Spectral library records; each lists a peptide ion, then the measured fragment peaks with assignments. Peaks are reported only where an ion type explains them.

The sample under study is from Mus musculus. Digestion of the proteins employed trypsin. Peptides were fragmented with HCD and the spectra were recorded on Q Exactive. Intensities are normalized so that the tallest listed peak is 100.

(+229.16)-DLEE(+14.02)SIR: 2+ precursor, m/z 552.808
102.056  3.5 [immonium E]
112.087  9.6 [immonium R-NH3]
157.109  3.8 [y1-H2O]
158.093  27.5 [y1-NH3]
173.129  13.2 [int(SI-CO)]
175.119  100.0 [y1]
201.124  8.2 [int(SI)]
213.087  6.7 [int(E(+14.02)S-H2O)]
230.170  27.2 [intact tag]
231.098  2.4 [int(E(+14.02)S)]
243.134  6.0 [int(LE)]
271.177  10.9 [y2-NH3]
288.203  8.9 [y2]
345.197  49.5 [b1]
358.209  4.9 [y3-NH3]
375.235  6.1 [y3]
386.193  1.3 [int(LEE(+14.02))]
430.287  7.5 [a2]
458.282  24.5 [b2]
500.284  4.2 [y4-H2O]
518.294  28.0 [y4]
543.805  3.5 [precursor-H2O²⁺]
559.329  10.5 [a3]
569.313  2.2 [b3-H2O]
587.324  72.0 [b3]
647.337  5.4 [y5]
702.387  4.5 [a4]
730.382  35.1 [b4]
760.420  45.0 [y6]
789.419  11.2 [a5]
799.404  25.4 [b5-H2O]
817.414  37.6 [b5]
Assignment confidence: high

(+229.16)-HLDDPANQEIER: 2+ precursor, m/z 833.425
110.072  11.4 [immonium H]
112.087  1.6 [immonium R-NH3]
158.093  5.7 [y1-NH3]
175.119  33.8 [y1]
230.170  67.7 [intact tag]
243.109  1.6 [int(NQ)]
283.140  4.3 [int(PAN)]
339.234  17.7 [a1]
367.229  37.5 [b1]
372.152  1.9 [int(NQE)]
411.199  3.7 [int(PANQ)]
417.245  9.2 [y3]
452.320  3.5 [a2]
480.314  8.8 [b2]
496.753  1.7 [b7²⁺]
540.242  5.7 [int(PANQE)]
560.786  3.7 [b8²⁺]
595.341  32.0 [b3]
625.299  2.1 [b9²⁺]
653.325  1.7 [int(PANQEI)]
710.367  58.1 [b4]
878.454  4.6 [b6]
939.452  7.3 [y8-NH3]
956.480  100.0 [y8]
992.501  1.9 [b7]
1071.504  10.2 [y9]
1299.617  3.8 [y11]
Assignment confidence: very high

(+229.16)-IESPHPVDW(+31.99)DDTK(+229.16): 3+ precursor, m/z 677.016
102.055  6.0 [immonium E]
110.072  52.6 [immonium H]
169.134  65.6 [int(PV-CO)]
197.129  16.7 [int(PV)]
207.124  10.8 [int(PH-CO)]
230.171  100.0 [intact tag]
235.119  10.2 [int(PH)]
312.155  13.0 [int(PVD)]
315.260  21.9 [a1]
334.103  2.5 [int(DW(+31.99))]
343.254  31.3 [b1]
376.276  52.0 [y1]
397.224  26.6 [b5²⁺]
444.303  7.9 [a2]
472.298  57.7 [b2]
477.324  58.4 [y2]
531.334  11.9 [a3]
541.320  19.8 [b3-H2O]
559.330  93.2 [b3]
592.351  22.4 [y3]
618.801  4.7 [y8²⁺]
638.370  7.3 [b4-H2O]
656.383  7.4 [b4]
707.380  9.4 [y4]
765.446  23.4 [a5]
793.442  24.9 [b5]
908.420  9.2 [y5-NH3]
925.446  12.2 [y5]
1040.473  20.1 [y6]
1236.587  4.8 [y8]
1237.597  5.3 [y8+i]
Assignment confidence: high